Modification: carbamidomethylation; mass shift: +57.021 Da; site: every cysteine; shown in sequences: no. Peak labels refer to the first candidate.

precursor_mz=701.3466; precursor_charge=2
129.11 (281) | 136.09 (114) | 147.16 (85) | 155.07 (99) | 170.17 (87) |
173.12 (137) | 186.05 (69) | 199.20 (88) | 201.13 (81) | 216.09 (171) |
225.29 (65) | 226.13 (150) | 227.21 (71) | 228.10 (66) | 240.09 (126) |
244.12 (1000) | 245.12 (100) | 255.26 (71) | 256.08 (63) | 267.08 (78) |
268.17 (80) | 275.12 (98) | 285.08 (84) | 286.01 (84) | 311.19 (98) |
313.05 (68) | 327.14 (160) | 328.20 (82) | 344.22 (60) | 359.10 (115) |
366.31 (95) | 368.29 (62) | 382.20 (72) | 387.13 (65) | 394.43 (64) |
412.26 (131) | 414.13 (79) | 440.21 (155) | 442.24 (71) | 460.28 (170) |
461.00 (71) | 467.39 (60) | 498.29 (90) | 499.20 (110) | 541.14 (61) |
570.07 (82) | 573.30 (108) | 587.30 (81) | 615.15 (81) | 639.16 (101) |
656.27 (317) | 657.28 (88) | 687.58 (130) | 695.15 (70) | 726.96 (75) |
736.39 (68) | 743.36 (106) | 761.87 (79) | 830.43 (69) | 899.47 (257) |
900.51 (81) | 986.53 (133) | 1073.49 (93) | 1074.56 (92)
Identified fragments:
m/z 129.11: y1-18
m/z 147.16: y1
m/z 173.12: a2
m/z 201.13: b2
m/z 226.13: y2-18
m/z 244.12: y2
m/z 311.19: b3-18
m/z 344.22: y6^2
m/z 359.10: y3
m/z 442.24: y4-18
m/z 460.28: y4
m/z 573.30: y5
m/z 899.47: y8
m/z 900.51: y8 M+1
m/z 986.53: y9
m/z 1073.49: y10
Assignment: LSQSSPDNITDPK 0.99
Molecular formula: C58H96N16O24
Calculated monoisotopic mass: 1400.6783 Da
Explained intensity: 39%
Bonds covered: 10 of 12
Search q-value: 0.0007
Protein: Calmodulin-regulated spectrin-associated protein 2 (Camsap2, D4AEC2)
Position in protein: 578-590
Species: Rattus norvegicus
Precursor neutral mass: 1400.679 Da

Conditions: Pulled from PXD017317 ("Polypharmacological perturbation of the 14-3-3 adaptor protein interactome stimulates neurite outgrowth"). Organism(s): Rattus norvegicus. Sample conditions: material: cortical neuron lysate; time: 7 days in vitro; extract: GST-14-3-3 epsilon pull-down. Protease for the digest: trypsin. These spectra were measured on Orbitrap Fusion. Fragment tolerance: 0.5 m/z.